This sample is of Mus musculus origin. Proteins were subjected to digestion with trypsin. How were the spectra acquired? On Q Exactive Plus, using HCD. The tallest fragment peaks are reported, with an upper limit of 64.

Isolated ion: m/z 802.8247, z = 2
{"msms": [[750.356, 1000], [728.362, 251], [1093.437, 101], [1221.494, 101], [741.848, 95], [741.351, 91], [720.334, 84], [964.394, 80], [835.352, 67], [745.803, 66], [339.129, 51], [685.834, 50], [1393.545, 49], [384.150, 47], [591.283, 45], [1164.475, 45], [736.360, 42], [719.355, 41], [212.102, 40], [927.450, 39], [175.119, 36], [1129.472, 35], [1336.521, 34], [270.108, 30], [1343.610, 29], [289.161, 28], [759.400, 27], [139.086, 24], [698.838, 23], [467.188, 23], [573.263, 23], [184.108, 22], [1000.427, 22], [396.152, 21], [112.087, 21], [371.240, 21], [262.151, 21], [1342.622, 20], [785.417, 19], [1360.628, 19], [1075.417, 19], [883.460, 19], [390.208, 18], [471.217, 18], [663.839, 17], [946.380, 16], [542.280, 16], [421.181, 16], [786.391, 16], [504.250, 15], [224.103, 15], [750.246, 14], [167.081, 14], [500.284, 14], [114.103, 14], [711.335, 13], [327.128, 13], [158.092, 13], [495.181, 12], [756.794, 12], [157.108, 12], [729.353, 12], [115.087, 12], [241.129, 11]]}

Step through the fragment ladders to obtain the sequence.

Taking the precursor at m/z 802.8247 with its charge of 2+, we get a neutral mass of 1603.635 Da.

For the y series, read from the C-terminus and start from water plus a proton (19.018):
y1 175.119: +156.101 = R
y 289.161: +114.042 = a mass that would fit N, or G + G
y 390.208: +101.047 = T
y 504.250: +114.042 = N
y 591.283: +87.033 = S
y 835.352: +244.069 = perhaps D + E, or M(+15.99) + P (order unknown)
y 964.394: +129.042 = E
y 1093.437: +129.043 = E
y 1164.475: +71.038 = A
y 1221.494: +57.019 = G
y 1336.521: +115.027 = D
y 1393.545: +57.024 = G
MH+ exceeds the last y ion by 211.10, corresponding to perhaps N + P (order unknown)

Reading the b ions from the N-terminus, with a proton (1.007) as the start:
b2 212.102: +211.095 = perhaps N + P (order unknown)
b4 384.150: +172.048 = perhaps D + G (order unknown)

Sequence with mass gaps: <gap 211.095>GDGAEE<gap 244.069>SNT<gap 114.042>R.

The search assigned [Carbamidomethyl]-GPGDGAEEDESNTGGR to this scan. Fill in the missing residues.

211.095: [Carbamidomethyl]-GP, 211.096 by calculation
244.069: DE, 244.070 by calculation
114.042: GG, 114.043 by calculation
The whole peptide comes to 1603.635 Da, against 1603.635 measured.

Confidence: good, 85%
Fragment ions: 112.087: Imm-R-NH3, 157.108: y1-H2O, 158.092: y1-NH3, 175.119: y1, 184.108: a2, 212.102: b2, 241.129: a3, 270.108: internal PGD, 289.161: y3, 327.128: internal PGDG, 384.150: b4, 390.208: y4, 504.250: y5, 591.283: y6, 745.803: y15²⁺, 835.352: y8, 946.380: y9-H2O, 964.394: y9, 1075.417: y10-H2O, 1093.437: y10, 1164.475: y11, 1221.494: y12, 1336.521: y13, 1393.545: y14